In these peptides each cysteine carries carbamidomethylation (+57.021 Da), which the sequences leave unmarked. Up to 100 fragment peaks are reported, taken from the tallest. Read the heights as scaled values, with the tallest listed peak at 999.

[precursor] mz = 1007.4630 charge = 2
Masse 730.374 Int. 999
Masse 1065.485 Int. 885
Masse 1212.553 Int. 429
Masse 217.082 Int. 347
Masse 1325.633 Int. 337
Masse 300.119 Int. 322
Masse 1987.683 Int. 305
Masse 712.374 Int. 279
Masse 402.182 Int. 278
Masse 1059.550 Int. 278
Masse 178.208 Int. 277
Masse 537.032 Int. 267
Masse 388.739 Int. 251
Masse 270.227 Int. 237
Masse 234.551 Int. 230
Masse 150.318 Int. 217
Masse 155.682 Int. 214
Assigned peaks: 730.37 y7, 1065.49 y10, 1212.55 y11, 1325.63 y12, 217.08 b2, 300.12 b3-H2O
Potential peptides:
1. SETNWALFGYDGPSNDLK	0.90
Modifications: none
Theoretical neutral mass: 2012.9116 Da
Precursor error: -0.1 ppm
Matched intensity: 54%
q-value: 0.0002
Taxon: Trichoplusia ni
Neutral mass: 2012.911 Da
Residues the ladder does not order: S1-E2, T3-A6, G9-D11, G12-K18

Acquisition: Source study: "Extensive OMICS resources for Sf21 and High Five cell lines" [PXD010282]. Organisms in this study: Spodoptera frugiperda and Trichoplusia ni. Protease: trypsin. Fragment m/z values are singly charged equivalents where a charge could be assigned, and as recorded otherwise.